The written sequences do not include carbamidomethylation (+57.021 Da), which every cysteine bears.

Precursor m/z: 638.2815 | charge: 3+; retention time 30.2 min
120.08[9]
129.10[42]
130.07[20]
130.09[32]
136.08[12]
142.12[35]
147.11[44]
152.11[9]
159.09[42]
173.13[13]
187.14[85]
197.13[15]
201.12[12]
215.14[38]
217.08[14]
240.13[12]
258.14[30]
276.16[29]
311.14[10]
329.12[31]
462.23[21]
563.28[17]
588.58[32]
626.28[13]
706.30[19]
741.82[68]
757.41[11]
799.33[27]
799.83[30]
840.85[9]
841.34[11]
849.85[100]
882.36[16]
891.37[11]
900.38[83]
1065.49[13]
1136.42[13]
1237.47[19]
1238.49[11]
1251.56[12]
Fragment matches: 849.85: y13++, 187.14: a2+, 900.38: y14++, 741.82: y11++, 147.11: y1+, 159.09: Imm-W, 129.10: y1-H2O+, 215.14: b2+, 130.09: y1-NH3+, 258.14: y2-H2O+, 799.83: y12++ M+1, 276.16: y2+, 799.33: y12++, 462.23: y3+, 706.30: y10++, 563.28: y4+, 197.13: b2-H2O+, 217.08: TD internal, 1065.49: y8+, 626.28: y9++, 1251.56: y9+, 841.34: y13-NH3++, 891.37: y14-H2O++, 840.85: y13-H2O++
Match: ITTDACWGRCETWEK - confident
Modifications: only the fixed ones
Molecular formula: C81H121N23O27S2
Calculated mass: 1911.8244 Da
Precursor mass error: -0.9 ppm
Share of listed intensity explained: 75%
Measured neutral mass: 1911.823 Da
Stretches of unproven order: G8-E11

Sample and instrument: For these spectra the fragmentation method was HCD. The sample consists of synthetic peptides.